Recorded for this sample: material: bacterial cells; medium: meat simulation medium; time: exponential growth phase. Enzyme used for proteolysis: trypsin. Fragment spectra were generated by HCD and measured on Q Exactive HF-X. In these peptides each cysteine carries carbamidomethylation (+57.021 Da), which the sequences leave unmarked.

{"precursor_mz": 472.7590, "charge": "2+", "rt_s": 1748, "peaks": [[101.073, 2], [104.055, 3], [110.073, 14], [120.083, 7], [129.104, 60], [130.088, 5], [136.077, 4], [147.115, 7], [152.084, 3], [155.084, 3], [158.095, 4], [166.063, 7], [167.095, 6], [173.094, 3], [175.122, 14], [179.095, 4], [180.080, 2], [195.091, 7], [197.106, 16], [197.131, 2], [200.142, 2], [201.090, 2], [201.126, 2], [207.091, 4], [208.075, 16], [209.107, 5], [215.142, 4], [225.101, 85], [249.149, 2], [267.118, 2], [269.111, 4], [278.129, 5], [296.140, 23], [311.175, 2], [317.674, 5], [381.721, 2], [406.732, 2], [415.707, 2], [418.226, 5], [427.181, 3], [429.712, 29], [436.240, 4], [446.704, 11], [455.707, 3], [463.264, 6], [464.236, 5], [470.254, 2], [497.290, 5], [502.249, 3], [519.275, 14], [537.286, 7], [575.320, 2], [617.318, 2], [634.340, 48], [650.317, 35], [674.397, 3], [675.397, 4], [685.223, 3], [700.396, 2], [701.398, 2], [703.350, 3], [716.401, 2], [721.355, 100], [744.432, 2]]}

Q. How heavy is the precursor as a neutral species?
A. In daltons, 943.503, from (m/z − 1.00728) × 2.

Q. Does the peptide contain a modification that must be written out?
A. Yes, the peptide bears cyclisation to pyroglutamate on the N-terminus.

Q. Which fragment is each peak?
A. 101.073 [imm(Q)], 120.083 [imm(F)], 155.084 [a2], 158.095 [y1-NH3], 175.122 [y1], 311.175 [b3], 317.674 [y5++], 381.721 [y6++], 436.240 [y3], 519.275 [y4-H2O], 537.286 [y4], 617.318 [y5-NH3], 634.340 [y5], 744.432 [y6-H2O]

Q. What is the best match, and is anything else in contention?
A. [Gln->pyro-Glu]-QAKPTFNR
P(correct): 98%
Could also be: -
Probable co-eluting peptide: SHAMTGWR, charge 2, m/z 473.23; its peaks: 225.101 [b2], 296.140 [b3], 418.226 [y3], 427.181 [b4], 650.317 [y5], 721.355 [y6]